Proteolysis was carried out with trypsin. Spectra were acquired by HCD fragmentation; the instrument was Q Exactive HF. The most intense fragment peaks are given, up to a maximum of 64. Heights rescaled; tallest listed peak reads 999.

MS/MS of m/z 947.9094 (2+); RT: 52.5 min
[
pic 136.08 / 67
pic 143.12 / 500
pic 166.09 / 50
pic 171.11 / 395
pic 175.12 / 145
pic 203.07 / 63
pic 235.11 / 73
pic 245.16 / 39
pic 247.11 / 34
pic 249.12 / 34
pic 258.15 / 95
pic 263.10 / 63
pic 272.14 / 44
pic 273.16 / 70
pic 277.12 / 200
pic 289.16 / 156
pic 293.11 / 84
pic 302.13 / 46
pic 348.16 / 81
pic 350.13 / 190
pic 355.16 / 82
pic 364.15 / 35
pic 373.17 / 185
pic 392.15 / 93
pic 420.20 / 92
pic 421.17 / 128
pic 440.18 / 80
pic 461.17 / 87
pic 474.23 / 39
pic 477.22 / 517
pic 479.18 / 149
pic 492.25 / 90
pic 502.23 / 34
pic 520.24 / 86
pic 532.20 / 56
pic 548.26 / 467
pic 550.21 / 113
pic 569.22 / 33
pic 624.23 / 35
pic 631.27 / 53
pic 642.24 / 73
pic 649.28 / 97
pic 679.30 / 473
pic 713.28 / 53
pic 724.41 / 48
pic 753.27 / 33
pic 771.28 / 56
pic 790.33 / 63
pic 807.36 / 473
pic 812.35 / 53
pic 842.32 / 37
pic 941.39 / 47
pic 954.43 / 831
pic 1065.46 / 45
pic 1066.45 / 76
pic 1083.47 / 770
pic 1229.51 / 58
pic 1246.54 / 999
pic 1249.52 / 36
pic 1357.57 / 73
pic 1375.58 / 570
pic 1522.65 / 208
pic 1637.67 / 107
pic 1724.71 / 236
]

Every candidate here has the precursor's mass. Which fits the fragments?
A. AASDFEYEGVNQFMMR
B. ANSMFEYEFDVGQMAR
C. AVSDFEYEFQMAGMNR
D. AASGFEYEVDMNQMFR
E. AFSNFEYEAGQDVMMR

C - AVSDFEYEFQMAGMNR.

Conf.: confident, 99%
What each peak is: 136.08 [imm. Y] | 143.12 [a2] | 171.11 [b2] | 175.12 [y1] | 203.07 [SD internal] | 235.11 [DF-CO internal] | 249.12 [FE-CO internal] | 258.15 [b3] | 263.10 [DF internal] | 272.14 [y2-NH3] | 277.12 [FE internal] | 289.16 [y2] | 293.11 [EY internal] | 302.13 [VSD internal] | 350.13 [SDF internal] | 355.16 [b4-H2O] | 373.17 [b4] | 392.15 [DFE internal] | 420.20 [y3] | 440.18 [FEY internal] | 477.22 [y4] | 479.18 [SDFE internal] | 492.25 [a5] | 502.23 [b5-H2O] | 520.24 [b5] | 548.26 [y5] | 569.22 [FEYE internal] | 631.27 [b6-H2O] | 649.28 [b6] | 679.30 [y6] | 790.33 [y7-NH3] | 807.36 [y7] | 812.35 [b7] | 941.39 [b8] | 954.43 [y8] | 1065.46 [y9-H2O] | 1066.45 [y9-NH3] | 1083.47 [y9] | 1229.51 [y10-NH3] | 1246.54 [y10] | 1357.57 [y11-H2O] | 1375.58 [y11] | 1522.65 [y12] | 1637.67 [y13] | 1724.71 [y14]